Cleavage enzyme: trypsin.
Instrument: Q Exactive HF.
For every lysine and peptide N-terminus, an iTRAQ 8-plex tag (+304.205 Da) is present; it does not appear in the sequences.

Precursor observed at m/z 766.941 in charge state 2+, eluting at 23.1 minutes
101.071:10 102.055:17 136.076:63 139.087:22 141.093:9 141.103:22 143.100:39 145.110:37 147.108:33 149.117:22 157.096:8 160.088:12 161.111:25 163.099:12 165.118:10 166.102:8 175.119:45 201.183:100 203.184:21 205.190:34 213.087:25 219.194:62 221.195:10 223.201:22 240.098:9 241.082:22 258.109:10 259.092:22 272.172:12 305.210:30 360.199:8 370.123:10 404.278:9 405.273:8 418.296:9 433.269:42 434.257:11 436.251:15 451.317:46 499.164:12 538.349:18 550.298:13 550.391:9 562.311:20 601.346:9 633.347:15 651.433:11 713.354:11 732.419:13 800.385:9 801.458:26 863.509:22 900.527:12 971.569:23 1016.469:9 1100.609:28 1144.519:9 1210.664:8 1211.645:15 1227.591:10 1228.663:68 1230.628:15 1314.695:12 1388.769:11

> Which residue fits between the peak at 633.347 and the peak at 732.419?
Subtraction gives 99.072, which matches the residue mass of valine (V) (99.068).

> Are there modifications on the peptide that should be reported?
The answer is no.

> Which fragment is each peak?
immonium Q at 101.071; immonium E at 102.055; y1 at 175.119; intact tag at 305.210; y3 at 360.199; a1 at 405.273; b1 at 433.269; b2 at 562.311; y5 at 601.346; b3 at 633.347; b4 at 732.419; y7 at 801.458; y8 at 900.527; y9 at 971.569; y10 at 1100.609

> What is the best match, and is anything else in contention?
QEAVSLLQGQR [high]
Probable second peptide in the scan: MNYSSEQEYPDLSK/3 at m/z 767.05, with y1 at 451.317; y2 at 538.349; b2 at 550.298; y3 at 651.433; b3 at 713.354; y5 at 863.509; b6 at 1016.469; b7 at 1144.519